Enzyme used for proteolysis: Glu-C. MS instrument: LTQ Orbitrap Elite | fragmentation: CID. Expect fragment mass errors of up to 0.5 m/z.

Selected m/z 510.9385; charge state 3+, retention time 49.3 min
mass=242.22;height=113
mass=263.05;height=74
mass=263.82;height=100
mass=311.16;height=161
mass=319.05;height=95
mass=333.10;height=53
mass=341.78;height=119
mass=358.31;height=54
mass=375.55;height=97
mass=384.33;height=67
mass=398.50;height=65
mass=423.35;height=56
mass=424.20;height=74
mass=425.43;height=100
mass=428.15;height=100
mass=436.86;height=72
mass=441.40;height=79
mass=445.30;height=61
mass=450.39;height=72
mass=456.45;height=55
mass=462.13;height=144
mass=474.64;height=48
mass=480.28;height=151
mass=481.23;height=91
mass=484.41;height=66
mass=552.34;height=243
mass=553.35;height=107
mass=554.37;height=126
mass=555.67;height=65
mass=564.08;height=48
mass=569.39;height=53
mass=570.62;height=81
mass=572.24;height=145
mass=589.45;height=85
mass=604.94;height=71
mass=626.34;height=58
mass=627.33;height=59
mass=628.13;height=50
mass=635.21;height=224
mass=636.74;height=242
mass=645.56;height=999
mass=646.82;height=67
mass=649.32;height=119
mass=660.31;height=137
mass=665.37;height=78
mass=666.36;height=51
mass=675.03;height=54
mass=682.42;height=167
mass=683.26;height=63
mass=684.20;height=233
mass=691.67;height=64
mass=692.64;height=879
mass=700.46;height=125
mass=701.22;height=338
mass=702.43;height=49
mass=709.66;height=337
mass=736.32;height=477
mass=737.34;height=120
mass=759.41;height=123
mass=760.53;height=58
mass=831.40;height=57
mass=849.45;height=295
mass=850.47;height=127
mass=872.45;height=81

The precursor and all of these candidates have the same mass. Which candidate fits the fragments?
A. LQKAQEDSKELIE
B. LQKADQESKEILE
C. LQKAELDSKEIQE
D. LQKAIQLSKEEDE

D fits best. Matches (b and y ions) = 7 for A, 8 for B, 12 for C and 16 for D.

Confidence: 99%
Fragment annotation:
m/z 645.56: y(11)++
m/z 692.64: b(12)++
m/z 736.32: y(6)
m/z 709.66: y(12)++
m/z 849.45: y(7)
m/z 635.21: b(11)++
m/z 682.42: b(6)
m/z 480.28: y(8)-H2O++
m/z 850.47: y(7) 13C
m/z 554.37: b(5)
m/z 737.34: y(6) 13C
m/z 649.32: y(5)
m/z 341.78: b(6)++
m/z 242.22: b(2)
m/z 425.43: y(7)++
m/z 570.62: b(10)++
m/z 441.40: b(4)
m/z 263.05: y(2)
m/z 398.50: b(7)++
m/z 683.26: b(6) 13C
m/z 831.40: y(7)-H2O
m/z 423.35: b(4)-H2O